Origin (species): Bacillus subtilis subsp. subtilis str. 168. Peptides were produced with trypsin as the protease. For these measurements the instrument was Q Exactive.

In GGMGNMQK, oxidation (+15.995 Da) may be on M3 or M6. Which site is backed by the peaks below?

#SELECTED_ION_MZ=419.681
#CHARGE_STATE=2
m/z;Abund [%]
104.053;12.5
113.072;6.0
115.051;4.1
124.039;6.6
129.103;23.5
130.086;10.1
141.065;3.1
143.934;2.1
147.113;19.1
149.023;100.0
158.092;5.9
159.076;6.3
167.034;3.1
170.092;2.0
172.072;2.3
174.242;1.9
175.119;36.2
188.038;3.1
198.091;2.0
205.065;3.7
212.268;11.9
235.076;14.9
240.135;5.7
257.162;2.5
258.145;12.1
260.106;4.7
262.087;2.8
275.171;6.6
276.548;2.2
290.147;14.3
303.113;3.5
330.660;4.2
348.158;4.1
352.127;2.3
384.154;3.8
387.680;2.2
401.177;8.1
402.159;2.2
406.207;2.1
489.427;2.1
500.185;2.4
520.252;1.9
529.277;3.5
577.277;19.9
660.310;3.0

Fits M3, not M6: b3 at 262.087, y3 at 406.207 and y5 at 577.277. It sits on M3: GGM[Oxidation]GNMQK.

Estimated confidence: 99%
Ion assignments:
imm(M)	104.053
b2	115.051
y1-H2O	129.103
y1-NH3	130.086
y1	147.113
y2-H2O	257.162
y2-NH3	258.145
b3	262.087
y2	275.171
internal-GNM	303.113
p-CH4SO^2+	387.680
y3	406.207
y4	520.252
y5	577.277
y6-CH4SO	660.310